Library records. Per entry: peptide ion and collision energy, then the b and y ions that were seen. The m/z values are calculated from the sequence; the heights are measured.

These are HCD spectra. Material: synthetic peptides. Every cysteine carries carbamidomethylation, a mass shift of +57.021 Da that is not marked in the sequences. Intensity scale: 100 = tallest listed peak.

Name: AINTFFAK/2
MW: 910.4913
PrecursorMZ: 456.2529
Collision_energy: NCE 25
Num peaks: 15
147.113 2 y1
185.128 27 b2
218.150 3 y2
299.171 3 b3
364.192 1 y6²⁺
365.218 4 y3
400.219 1 b4
420.734 4 y7²⁺
512.287 6 y4
547.287 1 b5
613.334 12 y5
694.356 1 b6
727.377 100 y6
765.393 1 b7
840.461 2 y7

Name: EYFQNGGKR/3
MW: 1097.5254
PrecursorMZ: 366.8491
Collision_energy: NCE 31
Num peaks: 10
175.119 90 y1
209.132 7 y4²⁺
266.154 7 y5²⁺
303.214 7 y2
330.183 6 y6²⁺
360.235 6 y3
403.717 18 y7²⁺
417.257 58 y4
531.300 100 y5
659.358 27 y6

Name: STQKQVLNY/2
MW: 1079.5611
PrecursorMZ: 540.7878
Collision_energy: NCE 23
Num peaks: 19
182.081 46 y1
189.087 24 b2
296.124 79 y2
317.146 3 b3
336.687 7 b6²⁺
393.229 12 b7²⁺
409.208 16 y3
445.241 3 b4
446.748 11 y7²⁺
450.251 30 b8²⁺
497.272 4 y8²⁺
508.277 4 y4
573.299 12 b5
636.335 4 y5
672.367 63 b6
764.430 16 y6
785.452 100 b7
892.489 24 y7
899.495 30 b8

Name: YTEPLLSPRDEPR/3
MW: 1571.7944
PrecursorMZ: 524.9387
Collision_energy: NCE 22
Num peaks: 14
265.118 21 b2
272.172 8 y2
385.201 1 y6²⁺
394.161 6 b3
401.214 1 y3
428.717 7 y7²⁺
485.259 3 y8²⁺
516.241 1 y4
541.801 3 y9²⁺
590.328 100 y10²⁺
651.322 2 b11²⁺
654.849 84 y11²⁺
705.373 32 y12²⁺
717.382 1 b6

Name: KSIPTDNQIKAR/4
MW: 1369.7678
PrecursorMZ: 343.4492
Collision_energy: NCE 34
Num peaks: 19
175.119 78 y1
187.629 3 y3²⁺
216.134 13 b2
244.171 3 y4²⁺
246.156 89 y2
308.200 7 y5²⁺
329.218 55 b3
348.193 14 y9³⁺
365.222 36 y6²⁺
374.251 100 y3
422.735 33 y7²⁺
426.271 6 b4
473.259 27 y8²⁺
487.335 62 y4
521.786 4 y9²⁺
615.394 20 y5
729.437 16 y6
844.464 10 y7
945.511 5 y8

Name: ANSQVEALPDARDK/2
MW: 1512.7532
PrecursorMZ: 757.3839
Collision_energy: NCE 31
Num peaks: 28
147.113 1 y1
186.087 16 b2
262.140 2 y2
273.119 10 b3
401.178 13 b4
418.241 3 y3
489.278 47 y4
500.246 12 b5
507.764 1 y9²⁺
557.299 3 y10²⁺
604.305 5 y5
621.328 3 y11²⁺
629.289 5 b6
664.844 18 y12²⁺
684.331 5 b13²⁺
700.326 8 b7
701.358 100 y6
721.865 4 y13²⁺
813.410 5 b8
814.442 31 y7
885.479 40 y8
1014.521 69 y9
1025.490 1 b10
1113.590 38 y10
1241.648 4 y11
1252.628 1 b12
1328.680 5 y12
1367.655 2 b13

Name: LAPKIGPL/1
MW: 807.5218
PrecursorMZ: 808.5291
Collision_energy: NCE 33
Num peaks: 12
185.128 2 b2
229.155 13 y2
282.181 2 b3
286.176 8 y3
399.260 9 y4
410.276 16 b4
523.360 58 b5
527.355 7 y5
580.382 32 b6
624.408 100 y6
677.434 1 b7
695.445 6 y7

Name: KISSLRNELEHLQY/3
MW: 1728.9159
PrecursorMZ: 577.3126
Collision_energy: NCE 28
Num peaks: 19
182.081 28 y1
242.186 8 b2
310.140 27 y2
329.218 2 b3
343.221 2 b6²⁺
423.224 7 y3
464.764 3 b8²⁺
521.306 2 b9²⁺
585.828 12 b10²⁺
654.357 97 b11²⁺
657.844 2 y10²⁺
689.325 2 y5
701.360 7 y11²⁺
710.899 84 b12²⁺
744.876 100 y12²⁺
774.928 11 b13²⁺
801.418 63 y13²⁺
802.409 12 y6
1170.648 5 b10